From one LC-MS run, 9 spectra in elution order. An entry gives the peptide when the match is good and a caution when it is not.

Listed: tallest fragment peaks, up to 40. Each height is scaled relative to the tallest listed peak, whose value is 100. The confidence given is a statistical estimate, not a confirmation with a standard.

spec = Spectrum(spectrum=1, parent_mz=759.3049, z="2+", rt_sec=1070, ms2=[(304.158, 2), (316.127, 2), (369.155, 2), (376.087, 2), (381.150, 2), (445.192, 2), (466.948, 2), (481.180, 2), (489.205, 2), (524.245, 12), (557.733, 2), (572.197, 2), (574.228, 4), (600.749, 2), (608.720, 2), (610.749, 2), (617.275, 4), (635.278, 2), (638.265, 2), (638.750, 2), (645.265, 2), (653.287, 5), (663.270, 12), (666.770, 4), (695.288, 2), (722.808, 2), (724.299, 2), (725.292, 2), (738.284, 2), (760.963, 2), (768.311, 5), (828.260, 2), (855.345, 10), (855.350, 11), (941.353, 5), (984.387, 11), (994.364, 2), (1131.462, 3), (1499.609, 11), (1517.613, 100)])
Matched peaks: y2 304.158, y4 524.245, y5 653.287, y6 768.311, y7 855.350, y8 984.387, y9 1131.462, y11^2+ 638.265, y12^2+ 666.770, y13^2+ 695.288, b8 663.270, b11 994.364, y5-H2O 635.278, y10-H2O^2+ 600.749, b6-H2O 369.155, b8-H2O 645.265, parent 1517.613
Best match: AGGGGSFESDEGYER, 0.90
Error: -7.5 ppm
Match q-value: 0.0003
Taxon: Caulobacter vibrioides
Order not fixed by the main ion series: A1-G2, G5-S6, G12-Y13, E14-R15

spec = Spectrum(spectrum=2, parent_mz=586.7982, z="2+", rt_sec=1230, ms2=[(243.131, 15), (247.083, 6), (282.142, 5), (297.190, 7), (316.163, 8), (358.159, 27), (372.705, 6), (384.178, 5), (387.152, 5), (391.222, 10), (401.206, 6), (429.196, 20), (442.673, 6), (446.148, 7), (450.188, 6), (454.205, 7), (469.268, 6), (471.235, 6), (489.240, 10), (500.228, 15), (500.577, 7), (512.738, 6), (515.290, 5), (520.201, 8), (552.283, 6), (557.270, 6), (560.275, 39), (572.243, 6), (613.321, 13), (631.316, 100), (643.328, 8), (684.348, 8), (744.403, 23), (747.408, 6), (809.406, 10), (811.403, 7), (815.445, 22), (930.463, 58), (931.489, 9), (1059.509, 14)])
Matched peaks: y4 489.240, y5 560.275, y6 631.316, y6^2+ 316.163, y7 744.403, y7^2+ 372.705, y8 815.445, y9 930.463, y10 1059.509, b2 243.131, b3 358.159, b4 429.196, b6 613.321, b7 684.348, y4-H2O 471.235
Best match: IEDALAAEQGR, 0.99
Error: -1.3 ppm
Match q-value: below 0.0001
Taxon: Caulobacter vibrioides
Order not fixed by the main ion series: E8-R11

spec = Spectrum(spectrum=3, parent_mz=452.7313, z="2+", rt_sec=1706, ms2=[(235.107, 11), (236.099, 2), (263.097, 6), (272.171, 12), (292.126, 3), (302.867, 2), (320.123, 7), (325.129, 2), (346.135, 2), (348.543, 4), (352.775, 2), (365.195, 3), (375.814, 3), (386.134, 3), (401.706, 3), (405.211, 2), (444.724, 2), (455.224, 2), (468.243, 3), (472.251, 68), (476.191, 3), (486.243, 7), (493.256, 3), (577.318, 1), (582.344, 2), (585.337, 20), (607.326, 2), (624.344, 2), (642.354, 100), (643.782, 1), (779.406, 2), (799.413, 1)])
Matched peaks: y2 272.171, y4 472.251, y5 585.337, y6 642.354, b3 320.123, y4-NH3 455.224, y6-H2O 624.344, b5-H2O 486.243, a2 235.107, a3 292.126
Best match: DFGIAEPR, 0.99
Error: +3.3 ppm
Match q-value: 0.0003
Taxon: Caulobacter vibrioides
Order not fixed by the main ion series: D1-F2, A5-E6, P7-R8

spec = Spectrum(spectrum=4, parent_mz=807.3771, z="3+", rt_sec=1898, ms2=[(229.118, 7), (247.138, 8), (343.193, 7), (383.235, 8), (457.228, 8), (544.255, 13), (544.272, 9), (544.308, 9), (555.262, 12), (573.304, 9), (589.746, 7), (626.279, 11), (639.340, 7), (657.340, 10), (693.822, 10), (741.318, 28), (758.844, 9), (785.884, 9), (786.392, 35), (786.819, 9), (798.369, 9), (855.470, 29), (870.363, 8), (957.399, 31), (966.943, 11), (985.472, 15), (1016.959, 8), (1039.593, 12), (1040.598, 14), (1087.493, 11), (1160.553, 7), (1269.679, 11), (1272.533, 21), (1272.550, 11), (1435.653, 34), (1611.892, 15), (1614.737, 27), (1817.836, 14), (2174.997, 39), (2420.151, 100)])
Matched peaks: y10 985.472, y22^2+ 1087.493, b12^2+ 626.279, b14 1435.653
Best match: FVAATDAGHDEHLAPGVYVDAAGH, 0.60; none of these, 0.40

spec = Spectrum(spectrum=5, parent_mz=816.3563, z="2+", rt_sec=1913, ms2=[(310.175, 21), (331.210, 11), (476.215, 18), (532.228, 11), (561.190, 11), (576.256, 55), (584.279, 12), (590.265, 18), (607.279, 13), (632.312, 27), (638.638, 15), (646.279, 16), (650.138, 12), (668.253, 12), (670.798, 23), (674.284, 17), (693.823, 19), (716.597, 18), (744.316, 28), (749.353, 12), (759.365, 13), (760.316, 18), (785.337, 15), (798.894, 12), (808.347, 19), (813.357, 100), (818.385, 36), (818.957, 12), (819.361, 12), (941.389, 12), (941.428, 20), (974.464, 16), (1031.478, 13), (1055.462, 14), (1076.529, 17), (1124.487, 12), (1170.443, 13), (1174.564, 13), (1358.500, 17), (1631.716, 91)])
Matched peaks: y3 331.210, y7 813.357, y8 941.428, y9 1055.462, y12^2+ 670.798, b8 819.361, y5-NH3 576.256, b7-NH3 674.284, parent 1631.716
Best match: SGFGDLNQYGM[Oxidation]DGVR, 0.90
Error: -4.0 ppm
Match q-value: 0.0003
Taxon: Caulobacter vibrioides
Order not fixed by the main ion series: S1-F3, G4-L6, Y9-D12, G13-R15

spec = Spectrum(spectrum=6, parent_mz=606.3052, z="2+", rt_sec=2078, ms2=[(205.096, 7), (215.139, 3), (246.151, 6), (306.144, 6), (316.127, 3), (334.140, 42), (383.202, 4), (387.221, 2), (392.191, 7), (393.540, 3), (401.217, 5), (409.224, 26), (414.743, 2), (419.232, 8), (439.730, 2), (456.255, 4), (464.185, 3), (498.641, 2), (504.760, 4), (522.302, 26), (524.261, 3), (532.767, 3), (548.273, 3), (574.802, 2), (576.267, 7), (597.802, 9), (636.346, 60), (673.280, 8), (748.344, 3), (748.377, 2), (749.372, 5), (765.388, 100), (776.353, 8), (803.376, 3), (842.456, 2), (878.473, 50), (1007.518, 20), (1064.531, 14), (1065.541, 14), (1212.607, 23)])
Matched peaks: y3 409.224, y4 522.302, y5 636.346, y6 765.388, y6^2+ 383.202, y7 878.473, y8 1007.518, y9 1064.531, y9^2+ 532.767, b2 205.096, b3 334.140, b5 576.267, y3-NH3 392.191, y6-NH3 748.377, y9-NH3^2+ 524.261, b3-H2O 316.127, b6-NH3 673.280, a3 306.144, a5 548.273, parent-NH3^2+ 597.802, y9 isotope 1065.541
Best match: FGEIENLYAR, 0.99
Error: -2.0 ppm
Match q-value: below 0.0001
Taxon: Caulobacter vibrioides
Order not fixed by the main ion series: Y8-R10

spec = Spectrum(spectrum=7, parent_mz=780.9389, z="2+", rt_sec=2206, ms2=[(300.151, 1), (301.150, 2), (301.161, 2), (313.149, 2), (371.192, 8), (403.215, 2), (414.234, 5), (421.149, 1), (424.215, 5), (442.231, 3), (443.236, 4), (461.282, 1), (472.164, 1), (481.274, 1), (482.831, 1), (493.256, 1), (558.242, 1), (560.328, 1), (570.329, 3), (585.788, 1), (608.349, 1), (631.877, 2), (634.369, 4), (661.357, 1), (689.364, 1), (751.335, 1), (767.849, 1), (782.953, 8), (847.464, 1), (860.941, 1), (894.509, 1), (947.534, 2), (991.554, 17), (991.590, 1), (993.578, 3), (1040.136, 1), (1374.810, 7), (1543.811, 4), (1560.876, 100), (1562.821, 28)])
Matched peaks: y8 894.509, y9 991.554, y10^2+ 560.328, y13 1374.810, b3 300.151, b4 371.192, b5 442.231, b6 570.329, b5-H2O 424.215, a5 414.234, parent 1560.876
Best match: ADLAAKPGSTLLTFR, 0.75; ADLAAKPGSTILTFR, 0.15

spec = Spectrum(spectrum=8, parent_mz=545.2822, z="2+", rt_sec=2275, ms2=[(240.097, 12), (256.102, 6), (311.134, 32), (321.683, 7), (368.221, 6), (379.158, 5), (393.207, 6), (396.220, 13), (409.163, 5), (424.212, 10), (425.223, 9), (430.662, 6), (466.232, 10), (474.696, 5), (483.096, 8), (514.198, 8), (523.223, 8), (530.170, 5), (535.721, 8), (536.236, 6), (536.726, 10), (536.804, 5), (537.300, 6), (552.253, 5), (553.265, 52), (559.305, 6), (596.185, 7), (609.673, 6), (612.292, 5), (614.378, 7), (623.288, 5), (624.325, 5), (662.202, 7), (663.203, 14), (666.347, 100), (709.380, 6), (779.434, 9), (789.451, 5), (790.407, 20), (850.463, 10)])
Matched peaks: y4 466.232, y5 553.265, y6 666.347, y7 779.434, y8 850.463, b2 240.097, b3 311.134, b4 424.212, b5 537.300, b6 624.325, y5-NH3 536.236, a4 396.220
Best match: [Gln->pyro-Glu]-QQAIISSMTK, 0.99
Error: -3.4 ppm
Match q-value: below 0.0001
Taxon: Caulobacter vibrioides
Order not fixed by the main ion series: Q1-Q2, S7-K10

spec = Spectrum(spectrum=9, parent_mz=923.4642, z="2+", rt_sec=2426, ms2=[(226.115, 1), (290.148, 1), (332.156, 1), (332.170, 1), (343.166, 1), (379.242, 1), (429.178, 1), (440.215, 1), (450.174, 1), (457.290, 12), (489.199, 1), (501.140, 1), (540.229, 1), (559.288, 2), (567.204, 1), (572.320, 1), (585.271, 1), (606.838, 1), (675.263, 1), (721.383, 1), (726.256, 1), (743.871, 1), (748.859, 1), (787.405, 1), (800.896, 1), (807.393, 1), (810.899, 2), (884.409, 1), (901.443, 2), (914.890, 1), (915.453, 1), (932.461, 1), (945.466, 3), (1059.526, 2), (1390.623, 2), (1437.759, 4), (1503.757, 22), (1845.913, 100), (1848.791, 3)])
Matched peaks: y4 457.290, y5 572.320, y8 945.466, y9 1059.526, y13 1503.757, b3 343.166, b4 440.215, b7 787.405, b8 901.443, y13-NH3^2+ 743.871, y14-H2O^2+ 800.896, b8-NH3 884.409, parent 1845.913, int PEFD 489.199, int PSFLN 559.288
Best match: NIDPSFLNPEFDPGRK, 0.90
Error: +4.4 ppm
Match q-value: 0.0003
Taxon: Caulobacter vibrioides
Order not fixed by the main ion series: N1-D3, S5-L7, P9-F11, P13-K16

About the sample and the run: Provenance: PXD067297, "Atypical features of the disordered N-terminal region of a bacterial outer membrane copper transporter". The origin of the sample is Caulobacter vibrioides NA1000. Sample details: strain: NA1000; medium: PYE. For digestion, trypsin was used. Instrument | timsTOF Pro.